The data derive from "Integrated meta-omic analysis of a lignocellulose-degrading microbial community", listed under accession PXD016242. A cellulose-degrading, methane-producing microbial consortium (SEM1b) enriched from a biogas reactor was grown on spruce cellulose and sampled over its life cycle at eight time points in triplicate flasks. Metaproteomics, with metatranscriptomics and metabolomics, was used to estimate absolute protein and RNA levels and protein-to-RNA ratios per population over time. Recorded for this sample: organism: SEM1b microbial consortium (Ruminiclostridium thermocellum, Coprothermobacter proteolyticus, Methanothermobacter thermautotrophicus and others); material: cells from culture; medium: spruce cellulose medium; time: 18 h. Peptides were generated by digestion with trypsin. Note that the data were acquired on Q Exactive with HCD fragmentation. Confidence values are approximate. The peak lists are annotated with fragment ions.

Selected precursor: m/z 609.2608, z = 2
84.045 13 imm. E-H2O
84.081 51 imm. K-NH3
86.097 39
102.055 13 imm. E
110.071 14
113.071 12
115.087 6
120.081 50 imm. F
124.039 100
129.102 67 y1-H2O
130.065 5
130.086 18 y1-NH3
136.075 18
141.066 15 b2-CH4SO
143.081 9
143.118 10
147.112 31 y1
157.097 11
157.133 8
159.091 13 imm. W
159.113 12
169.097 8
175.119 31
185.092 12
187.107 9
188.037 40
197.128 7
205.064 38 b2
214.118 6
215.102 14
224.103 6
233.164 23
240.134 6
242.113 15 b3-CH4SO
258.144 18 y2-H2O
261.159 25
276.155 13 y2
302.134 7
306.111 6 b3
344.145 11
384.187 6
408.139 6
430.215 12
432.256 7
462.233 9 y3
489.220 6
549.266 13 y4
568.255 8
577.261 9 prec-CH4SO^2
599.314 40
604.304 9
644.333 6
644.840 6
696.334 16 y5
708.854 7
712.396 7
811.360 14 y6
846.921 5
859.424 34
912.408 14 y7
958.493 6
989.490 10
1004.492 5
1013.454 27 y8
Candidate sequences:
  GM(ox)TTDFSWEK (confidence 99%)
Monoisotopic mass: 1216.5070 Da
Share of listed intensity explained: 43%
Bond coverage: 8 of 9
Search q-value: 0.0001
Protein: Glycogen synthase (glgA, A3DC42)
Protein positions: 456-465
Measured neutral mass: 1216.507 Da
Order not shown by the fragments: G1-M2